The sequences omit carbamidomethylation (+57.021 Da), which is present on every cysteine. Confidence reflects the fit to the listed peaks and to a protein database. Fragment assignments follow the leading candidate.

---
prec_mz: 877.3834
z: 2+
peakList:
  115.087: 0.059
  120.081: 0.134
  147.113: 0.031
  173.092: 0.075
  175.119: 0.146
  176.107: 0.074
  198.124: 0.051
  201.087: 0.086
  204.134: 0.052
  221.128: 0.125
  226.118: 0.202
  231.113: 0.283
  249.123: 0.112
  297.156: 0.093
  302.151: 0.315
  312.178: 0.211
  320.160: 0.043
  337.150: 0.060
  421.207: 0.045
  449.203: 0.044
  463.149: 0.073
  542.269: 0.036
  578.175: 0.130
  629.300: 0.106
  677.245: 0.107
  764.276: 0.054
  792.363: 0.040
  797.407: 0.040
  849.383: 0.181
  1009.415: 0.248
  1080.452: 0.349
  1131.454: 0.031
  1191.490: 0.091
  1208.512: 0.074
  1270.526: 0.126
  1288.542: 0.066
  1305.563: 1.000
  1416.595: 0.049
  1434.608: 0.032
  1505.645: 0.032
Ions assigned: 175.119 y_1 +R, 312.178 y_2 +H, 542.269 y_4 +TE, 629.300 y_5 +S, 792.363 y_6 +Y, 849.383 y_7 +G, 1009.415 y_8 +C, 1080.452 y_9 +A, 1208.512 y_10 +Q, 1305.563 y_11 +P, 1434.608 y_12 +E, 1505.645 y_13 +A, 249.123 b_2 +FT, 320.160 b_3 +A, 449.203 b_4 +E, 1191.490 y_10-17, 1288.542 y_11-17, 1416.595 y_12-18, 231.113 b_2-18, 302.151 b_3-18, 221.128 a_2, 421.207 a_4, 173.092 internal-TA, 198.124 internal-PQ-28, 201.087 internal-AE, 226.118 internal-PQ, 297.156 internal-PQA, 120.081 immonium F
Candidate peptides:
  FTAEPQACGYSTEHR - 99%
Modified residues: only the fixed ones | Calculated mass: 1752.7526 Da | Precursor mass error: -0.2 ppm | Matched intensity: 84% | Backbone bonds with an ion: 12 of 14 | Precursor neutral mass: 1752.752 Da | Order taken from the database: F1-T2, T12-E13

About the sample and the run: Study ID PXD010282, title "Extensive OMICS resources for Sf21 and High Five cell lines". The study's record names Spodoptera frugiperda and Trichoplusia ni. Recorded for this sample: strain: Sf21; material: cells; extract: tryptic peptides, high pH reversed-phase prefractionated; method: MaxQuant Andromeda peak list, HCD FTMS. The digesting enzyme was trypsin. Fragment m/z values are singly charged equivalents where a charge could be assigned, and as recorded otherwise.